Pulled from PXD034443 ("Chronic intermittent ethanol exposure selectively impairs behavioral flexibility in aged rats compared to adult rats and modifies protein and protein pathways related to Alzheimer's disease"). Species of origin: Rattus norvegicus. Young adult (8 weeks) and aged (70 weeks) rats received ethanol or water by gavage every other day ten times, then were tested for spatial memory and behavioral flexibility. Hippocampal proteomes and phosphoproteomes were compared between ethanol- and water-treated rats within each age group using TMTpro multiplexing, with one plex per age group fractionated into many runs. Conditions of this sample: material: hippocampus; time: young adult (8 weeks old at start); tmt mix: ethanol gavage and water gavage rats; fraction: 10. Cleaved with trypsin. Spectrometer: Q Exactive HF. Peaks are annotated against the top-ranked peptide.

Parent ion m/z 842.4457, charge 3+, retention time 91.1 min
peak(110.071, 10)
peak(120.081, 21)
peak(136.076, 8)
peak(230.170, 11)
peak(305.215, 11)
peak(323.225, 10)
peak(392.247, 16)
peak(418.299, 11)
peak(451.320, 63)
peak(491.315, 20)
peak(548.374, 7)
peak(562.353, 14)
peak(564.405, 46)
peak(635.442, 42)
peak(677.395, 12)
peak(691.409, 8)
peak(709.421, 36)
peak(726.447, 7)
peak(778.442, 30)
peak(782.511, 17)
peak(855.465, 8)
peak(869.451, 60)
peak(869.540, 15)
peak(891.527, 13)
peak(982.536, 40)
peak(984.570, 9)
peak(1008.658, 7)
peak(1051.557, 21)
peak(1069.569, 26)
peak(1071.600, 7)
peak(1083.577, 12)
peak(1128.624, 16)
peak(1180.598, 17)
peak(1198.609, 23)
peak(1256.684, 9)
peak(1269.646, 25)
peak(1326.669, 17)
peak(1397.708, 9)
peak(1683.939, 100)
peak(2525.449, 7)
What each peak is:
- 451.32: y1 +K[TMTpro]
- 564.41: y2 +L
- 635.44: y3 +A
- 782.51: y4 +F
- 869.54: y5 +S
- 984.57: y6 +D
- 1071.60: y7 +S
- 1128.62: y8 +G
- 1256.68: y10 +GA
- 418.30: b1 +[TMTpro]-L
- 562.35: b3 +GS
- 709.42: b4 +F
- 869.45: b5 +C[Carbamidomethyl]
- 982.54: b6 +L
- 1069.57: b7 +S
- 1198.61: b8 +E
- 1269.65: b9 +A
- 1326.67: b10 +G
- 1397.71: b11 +A
- 691.41: b4-H2O
- 1051.56: b7-H2O
- 1180.60: b8-H2O
- 120.08: immonium F
- 305.22: intact tag
Call: [TMTpro]-LGSFC[Carbamidomethyl]LSEAGAGSDSFALK[TMTpro] (99%)
PTMs: a TMTpro tag on the N-terminus, carbamidomethylation on C5 and a TMTpro tag on K19
Calculated mass: 2524.3129 Da
Intensity explained: 67%
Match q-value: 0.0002
Order taken from the database: G2-S3